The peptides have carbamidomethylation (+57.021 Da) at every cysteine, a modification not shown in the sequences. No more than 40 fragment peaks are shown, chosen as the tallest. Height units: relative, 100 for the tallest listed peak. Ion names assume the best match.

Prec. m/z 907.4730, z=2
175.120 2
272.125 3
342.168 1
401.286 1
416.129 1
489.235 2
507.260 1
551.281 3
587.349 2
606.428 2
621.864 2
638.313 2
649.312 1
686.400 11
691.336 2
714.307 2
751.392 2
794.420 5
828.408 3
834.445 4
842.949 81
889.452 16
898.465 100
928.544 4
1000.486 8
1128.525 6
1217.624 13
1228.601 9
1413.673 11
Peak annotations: 175.120 y1+; 401.286 y3+; 587.349 y5+; 928.544 y8+; 621.864 y11++; 794.420 y14++; 842.949 y15++; 1128.525 b10+; 1413.673 b13+; 834.445 y15-NH3++; 898.465 precursor-H2O++
Top hit: EPSEEASRLEVGEIIR
How sure: 99%
Formula: C76H128N22O29 | Error: +5.3 ppm | Matched intensity: 73% | Bonds covered: 8 of 15 | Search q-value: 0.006 | Source protein: Nucleosome assembly domain-containing protein (BN1205_082390, B9PTY1) | Species: Toxoplasma gondii | Neutral mass: 1812.931 Da | Residues the ladder does not order: S3-E5, A6-R8, L9-E10, G12-E13

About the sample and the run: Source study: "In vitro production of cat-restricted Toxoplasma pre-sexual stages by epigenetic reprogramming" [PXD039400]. The study's record names Homo sapiens and Toxoplasma gondii RH. Recorded for this sample: strain: RH AP2XII-1 mAID / AP2XI-2 mAID; material: infected human foreskin fibroblast cells; genotype: AP2XII-1 and AP2XI-2 conditional double knockdown (auxin-inducible degron); treatment: indole-3-acetic acid (AP2 depletion); time: 48 h; medium: DMEM with 10% fetal bovine serum. Digestion enzyme: trypsin. Acquisition instrument: Q Exactive HF.